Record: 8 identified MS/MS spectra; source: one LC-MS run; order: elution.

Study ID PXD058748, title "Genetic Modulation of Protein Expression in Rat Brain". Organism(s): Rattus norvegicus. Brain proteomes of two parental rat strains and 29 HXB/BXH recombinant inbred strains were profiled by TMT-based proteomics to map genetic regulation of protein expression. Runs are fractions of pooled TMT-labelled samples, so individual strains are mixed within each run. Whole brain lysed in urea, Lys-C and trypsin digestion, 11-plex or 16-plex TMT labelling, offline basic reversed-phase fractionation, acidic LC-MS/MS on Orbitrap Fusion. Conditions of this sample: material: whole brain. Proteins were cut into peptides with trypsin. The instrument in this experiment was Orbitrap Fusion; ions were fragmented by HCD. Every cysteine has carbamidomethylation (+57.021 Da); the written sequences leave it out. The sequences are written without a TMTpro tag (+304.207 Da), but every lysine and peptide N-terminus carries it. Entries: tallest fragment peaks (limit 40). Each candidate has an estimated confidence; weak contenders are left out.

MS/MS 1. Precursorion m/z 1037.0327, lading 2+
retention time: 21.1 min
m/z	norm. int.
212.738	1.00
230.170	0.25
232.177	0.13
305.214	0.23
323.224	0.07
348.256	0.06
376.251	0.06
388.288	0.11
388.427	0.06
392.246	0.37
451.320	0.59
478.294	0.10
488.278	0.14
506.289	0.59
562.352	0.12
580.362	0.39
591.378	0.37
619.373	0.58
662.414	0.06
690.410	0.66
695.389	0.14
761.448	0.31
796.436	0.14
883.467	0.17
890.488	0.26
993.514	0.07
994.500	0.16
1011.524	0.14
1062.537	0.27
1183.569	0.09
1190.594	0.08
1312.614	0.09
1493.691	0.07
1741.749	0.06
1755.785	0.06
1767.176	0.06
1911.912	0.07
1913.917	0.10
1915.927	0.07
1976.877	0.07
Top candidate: SNIAAEGDQSTDEK (prob. 99%)
PTMs: only the fixed ones | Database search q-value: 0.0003 | Protein match: Nuclear receptor coactivator 7 (Ncoa7, F1LWN1) | Location: 56-69 | Organism: Rattus norvegicus | Order not shown by the fragments: G7-D8
Peak labels:
451.32	y1
580.36	y2
695.39	y3
796.44	y4
883.47	y5
1011.52	y6
1183.57	y8
1312.61	y9
392.25	b1
506.29	b2
619.37	b3
690.41	b4
761.45	b5
890.49	b6
1062.54	b8
1190.59	b9
1493.69	b12
562.35	y2-H2O
993.51	y6-H2O
994.50	y6-NH3
488.28	b2-H2O
478.29	a2
591.38	a3
662.41	a4
305.21	cleaved tag

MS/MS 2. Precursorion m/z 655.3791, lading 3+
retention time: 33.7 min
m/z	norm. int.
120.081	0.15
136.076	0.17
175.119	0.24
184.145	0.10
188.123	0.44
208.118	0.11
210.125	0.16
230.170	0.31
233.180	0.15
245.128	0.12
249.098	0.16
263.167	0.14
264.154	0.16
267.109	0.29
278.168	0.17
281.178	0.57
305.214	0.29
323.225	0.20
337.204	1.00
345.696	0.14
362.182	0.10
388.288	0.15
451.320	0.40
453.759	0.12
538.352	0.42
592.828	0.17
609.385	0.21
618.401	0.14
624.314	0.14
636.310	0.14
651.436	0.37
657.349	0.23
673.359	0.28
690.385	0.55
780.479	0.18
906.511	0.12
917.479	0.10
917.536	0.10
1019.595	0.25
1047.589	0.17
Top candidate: NRDPFIHEISK (prob. 99%)
PTMs: only the fixed ones | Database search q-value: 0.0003 | Protein match: G-protein coupled receptor-associated sorting protein 1 (Gprasp1, Q920R4) | Location: 1115-1125 | Organism: Rattus norvegicus | Order not shown by the fragments: N1-D3, P4-I6
Peak labels:
451.32	y1
538.35	y2
651.44	y3
780.48	y4
917.54	y5
690.39	b3
345.70	b3(2+)
1047.59	b6
592.83	b7(2+)
657.35	b8(2+)
673.36	b3-NH3
917.48	b5-NH3
1019.60	a6
624.31	int. PFIHE
120.08	immonium F
305.21	cleaved tag

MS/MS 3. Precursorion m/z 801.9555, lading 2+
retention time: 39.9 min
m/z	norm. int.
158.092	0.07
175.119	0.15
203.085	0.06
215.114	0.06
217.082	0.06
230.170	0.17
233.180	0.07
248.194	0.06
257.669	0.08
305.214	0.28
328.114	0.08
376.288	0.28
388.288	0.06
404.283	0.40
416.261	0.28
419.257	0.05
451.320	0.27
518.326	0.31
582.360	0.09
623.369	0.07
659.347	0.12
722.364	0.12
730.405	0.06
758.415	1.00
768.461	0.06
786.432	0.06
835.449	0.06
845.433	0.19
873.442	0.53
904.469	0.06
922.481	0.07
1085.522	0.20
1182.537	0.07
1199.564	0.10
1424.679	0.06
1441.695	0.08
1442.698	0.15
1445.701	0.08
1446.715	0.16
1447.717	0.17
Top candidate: NSSELSVMK (prob. 90%)
PTMs: only the fixed ones | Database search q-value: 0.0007 | Order not shown by the fragments: S2-E4
Peak labels:
451.32	y1
582.36	y2
768.46	y4
419.26	b1
722.36	b4
835.45	b5
922.48	b6
904.47	b6-H2O
305.21	cleaved tag
Probable second peptide in the scan: VNPDDVGGEALGR/2 at m/z 801.92, with y1 175.12, y4 416.26, b2 518.33, y7 659.35, b4 730.41, y8 758.42, b5 845.43, y9 873.44, y11 1085.52, y12 1199.56

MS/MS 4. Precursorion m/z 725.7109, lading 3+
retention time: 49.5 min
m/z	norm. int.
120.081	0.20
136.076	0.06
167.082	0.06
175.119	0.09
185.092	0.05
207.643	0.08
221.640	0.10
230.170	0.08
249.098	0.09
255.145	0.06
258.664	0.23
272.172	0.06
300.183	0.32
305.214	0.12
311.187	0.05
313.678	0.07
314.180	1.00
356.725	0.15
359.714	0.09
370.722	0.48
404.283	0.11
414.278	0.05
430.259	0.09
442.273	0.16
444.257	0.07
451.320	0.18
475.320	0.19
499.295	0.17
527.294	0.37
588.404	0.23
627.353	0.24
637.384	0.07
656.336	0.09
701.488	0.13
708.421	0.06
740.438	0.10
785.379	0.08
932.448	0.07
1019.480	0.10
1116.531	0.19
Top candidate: HGQLFATPSFEEPASPR (prob. 99%)
PTMs: only the fixed ones | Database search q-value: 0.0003 | Protein match: Rho GTPase activating protein 22 (Arhgap22, A0A0G2JTT7) | Location: 361-377 | Organism: Rattus norvegicus | Order not shown by the fragments: A6-T7, P13-S15
Peak labels:
175.12	y1
272.17	y2
527.29	y5
656.34	y6
785.38	y7
932.45	y8
1019.48	y9
1116.53	y10
442.27	b1
221.64	b1(2+)
499.30	b2
627.35	b3
314.18	b3(2+)
740.44	b4
370.72	b4(2+)
444.26	b5(2+)
255.15	y2-NH3
414.28	a1
167.08	int. PS-H2O
185.09	int. PS
120.08	immonium F
305.21	cleaved tag

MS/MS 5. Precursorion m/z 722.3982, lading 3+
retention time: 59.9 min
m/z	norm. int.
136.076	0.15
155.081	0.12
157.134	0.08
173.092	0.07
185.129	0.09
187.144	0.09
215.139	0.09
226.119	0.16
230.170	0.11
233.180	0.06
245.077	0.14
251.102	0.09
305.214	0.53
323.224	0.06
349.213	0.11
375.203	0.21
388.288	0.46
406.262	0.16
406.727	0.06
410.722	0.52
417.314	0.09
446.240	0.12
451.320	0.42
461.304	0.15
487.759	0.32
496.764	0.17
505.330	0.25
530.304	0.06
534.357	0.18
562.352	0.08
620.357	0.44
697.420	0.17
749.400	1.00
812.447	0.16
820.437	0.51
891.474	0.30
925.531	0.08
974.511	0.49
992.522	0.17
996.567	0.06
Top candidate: TVDEAATLALDYM[Oxidation]K (prob. 90%)
PTMs: oxidation on M13 | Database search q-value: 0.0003 | Protein match: Isoaspartyl peptidase/L-asparaginase (Asrgl1, Q8VI04) | Location: 266-279 | Organism: Rattus norvegicus | Order not shown by the fragments: L8-M13
Peak labels:
451.32	y1
406.26	b1
505.33	b2
620.36	b3
749.40	b4
820.44	b5
891.47	b6
992.52	b7
534.36	y2-CH4SO
697.42	y3-CH4SO
812.45	y4-CH4SO
925.53	y5-CH4SO
996.57	y6-CH4SO
974.51	b7-H2O
155.08	int. AT-H2O
157.13	int. LA-CO
173.09	int. AT
185.13	int. LA
187.14	int. TL-CO
215.14	int. TL
245.08	int. DE
136.08	immonium Y
305.21	cleaved tag

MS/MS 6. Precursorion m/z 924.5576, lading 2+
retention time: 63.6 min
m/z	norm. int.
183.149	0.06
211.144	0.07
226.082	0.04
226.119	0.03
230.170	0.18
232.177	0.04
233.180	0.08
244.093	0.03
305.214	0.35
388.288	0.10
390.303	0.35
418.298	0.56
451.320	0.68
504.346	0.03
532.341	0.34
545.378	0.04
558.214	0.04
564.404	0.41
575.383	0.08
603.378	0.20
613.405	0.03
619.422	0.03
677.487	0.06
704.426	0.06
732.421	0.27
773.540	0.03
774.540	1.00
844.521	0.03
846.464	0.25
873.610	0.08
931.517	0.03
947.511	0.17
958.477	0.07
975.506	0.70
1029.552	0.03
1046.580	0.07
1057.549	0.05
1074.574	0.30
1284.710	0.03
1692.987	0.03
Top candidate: INAENEVPILK (prob. 99%)
PTMs: only the fixed ones | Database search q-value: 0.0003 | Protein match: Centrosomal protein 170B (Cep170b, D4A1G8) | Location: 1462-1472 | Organism: Rattus norvegicus | Order not shown by the fragments: none
Peak labels:
451.32	y1
564.40	y2
677.49	y3
774.54	y4
873.61	y5
418.30	b1
532.34	b2
603.38	b3
732.42	b4
846.46	b5
975.51	b6
1074.57	b7
1284.71	b9
958.48	b6-NH3
1057.55	b7-NH3
390.30	a1
504.35	a2
575.38	a3
704.43	a4
947.51	a6
1046.58	a7
183.15	int. PI-CO
211.14	int. PI
226.08	int. EN-H2O
244.09	int. EN
305.21	cleaved tag

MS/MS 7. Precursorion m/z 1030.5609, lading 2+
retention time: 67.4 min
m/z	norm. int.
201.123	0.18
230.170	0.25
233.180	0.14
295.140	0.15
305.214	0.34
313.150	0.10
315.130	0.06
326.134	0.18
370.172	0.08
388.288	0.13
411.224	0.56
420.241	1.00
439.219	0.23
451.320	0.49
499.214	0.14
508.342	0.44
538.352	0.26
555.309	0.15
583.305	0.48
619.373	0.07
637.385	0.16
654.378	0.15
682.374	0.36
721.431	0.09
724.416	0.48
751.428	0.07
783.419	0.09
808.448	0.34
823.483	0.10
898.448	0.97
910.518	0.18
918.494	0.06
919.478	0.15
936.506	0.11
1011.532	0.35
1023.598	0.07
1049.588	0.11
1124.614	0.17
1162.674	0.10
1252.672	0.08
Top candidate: DYVTDLLQGNEGK (prob. 99%)
PTMs: only the fixed ones | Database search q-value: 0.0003 | Protein match: Thyroid hormone receptor interactor 4 (Trip4, A0ABK0LWZ7) | Location: 202-214 | Organism: Rattus norvegicus | Order not shown by the fragments: none
Peak labels:
451.32	y1
508.34	y2
637.39	y3
751.43	y4
808.45	y5
936.51	y6
1049.59	y7
1162.67	y8
420.24	b1
583.31	b2
682.37	b3
783.42	b4
898.45	b5
1011.53	b6
1124.61	b7
1252.67	b8
619.37	y3-H2O
918.49	y6-H2O
919.48	y6-NH3
555.31	a2
654.38	a3
201.12	int. VT
305.21	cleaved tag

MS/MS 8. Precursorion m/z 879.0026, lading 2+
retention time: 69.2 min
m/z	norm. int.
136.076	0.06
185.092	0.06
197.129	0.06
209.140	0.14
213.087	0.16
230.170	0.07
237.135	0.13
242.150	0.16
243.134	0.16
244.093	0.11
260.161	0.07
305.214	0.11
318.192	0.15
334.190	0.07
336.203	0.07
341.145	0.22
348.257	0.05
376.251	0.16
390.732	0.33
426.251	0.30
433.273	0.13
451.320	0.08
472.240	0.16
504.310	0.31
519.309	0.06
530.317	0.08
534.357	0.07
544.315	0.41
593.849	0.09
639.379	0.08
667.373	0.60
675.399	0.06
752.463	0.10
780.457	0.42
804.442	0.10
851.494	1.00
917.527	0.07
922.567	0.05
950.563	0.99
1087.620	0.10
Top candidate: QLEEILEM[Oxidation]K (prob. 90%)
PTMs: oxidation on M8 | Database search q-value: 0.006 | Protein match: ERC protein 2 (Erc2, Q8K3M6) | Location: 847-855 | Organism: Rattus norvegicus | Order not shown by the fragments: L2-E3, L6-M8
Peak labels:
451.32	y1
433.27	b1
675.40	b3
804.44	b4
917.53	b5
534.36	y2-CH4SO
305.21	cleaved tag